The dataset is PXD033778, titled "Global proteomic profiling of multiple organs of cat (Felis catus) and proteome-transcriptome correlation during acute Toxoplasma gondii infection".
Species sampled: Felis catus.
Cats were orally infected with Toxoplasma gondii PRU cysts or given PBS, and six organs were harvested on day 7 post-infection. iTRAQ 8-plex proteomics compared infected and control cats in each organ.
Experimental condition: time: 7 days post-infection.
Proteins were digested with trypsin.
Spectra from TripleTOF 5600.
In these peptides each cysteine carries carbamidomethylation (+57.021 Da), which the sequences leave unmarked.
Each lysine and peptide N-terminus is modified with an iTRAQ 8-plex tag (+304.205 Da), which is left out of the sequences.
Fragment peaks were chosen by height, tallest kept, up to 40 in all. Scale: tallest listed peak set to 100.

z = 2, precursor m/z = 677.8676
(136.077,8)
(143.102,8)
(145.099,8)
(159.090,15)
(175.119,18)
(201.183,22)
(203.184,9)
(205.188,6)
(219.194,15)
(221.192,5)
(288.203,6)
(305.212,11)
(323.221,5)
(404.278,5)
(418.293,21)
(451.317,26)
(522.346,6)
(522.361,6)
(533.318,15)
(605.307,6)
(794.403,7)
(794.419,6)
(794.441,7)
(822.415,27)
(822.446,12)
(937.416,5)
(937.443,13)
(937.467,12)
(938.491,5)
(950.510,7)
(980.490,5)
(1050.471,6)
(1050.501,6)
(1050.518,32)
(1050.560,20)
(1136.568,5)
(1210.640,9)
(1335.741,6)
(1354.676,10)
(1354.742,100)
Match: LDFNWVTR (confidence 99%)
Modifications: only the fixed ones
Calculated mass: 1353.7348 Da
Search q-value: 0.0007
From protein: SAM domain-containing protein (PPFIBP1, A0ABI7XI43)
Protein's organism: Felis catus
Stretches of unproven order: F3-N4, V6-T7
What each peak is:
- immonium W, 159.090
- y1, 175.119
- cleaved tag, 305.212
- b1, 418.293
- b2, 533.318
- b4, 794.419
- y6, 822.415
- y7, 937.443
- b5, 980.490